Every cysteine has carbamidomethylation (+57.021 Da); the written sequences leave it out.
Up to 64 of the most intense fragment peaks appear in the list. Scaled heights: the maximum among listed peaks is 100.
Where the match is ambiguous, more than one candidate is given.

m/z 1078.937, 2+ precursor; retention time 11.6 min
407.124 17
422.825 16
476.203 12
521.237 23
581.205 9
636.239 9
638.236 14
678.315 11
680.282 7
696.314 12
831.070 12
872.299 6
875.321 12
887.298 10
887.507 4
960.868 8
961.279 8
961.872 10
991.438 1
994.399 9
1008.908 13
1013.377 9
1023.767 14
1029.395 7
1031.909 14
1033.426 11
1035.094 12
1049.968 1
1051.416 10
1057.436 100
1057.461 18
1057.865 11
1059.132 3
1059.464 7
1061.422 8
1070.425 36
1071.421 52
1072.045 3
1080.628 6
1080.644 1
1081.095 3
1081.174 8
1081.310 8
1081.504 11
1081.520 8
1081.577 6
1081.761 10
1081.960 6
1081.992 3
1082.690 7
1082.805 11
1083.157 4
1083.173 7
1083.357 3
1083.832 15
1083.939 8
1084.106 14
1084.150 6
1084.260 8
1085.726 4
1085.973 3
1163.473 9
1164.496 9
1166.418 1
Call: VHK[Carbamyl]ECCHGDLLECADDR (moderate)
Explained peaks: 476.203 y4 | 636.239 y5 +C | 991.438 y8 +LLE | 1163.473 y10 +GD | 875.321 y14(2+) | 960.868 y15(2+) +K[Carbamyl] | 1029.395 y16(2+) +H | 994.399 b7 | 1051.416 b8 +G | 1166.418 b9 +D | 680.282 b5-17 | 1033.426 b8-18 | 1070.425 prec-17(2+)

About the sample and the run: The sample: organism: Macaca fascicularis; material: sperm. The proteins were cleaved with trypsin. Source instrument: timsTOF Pro.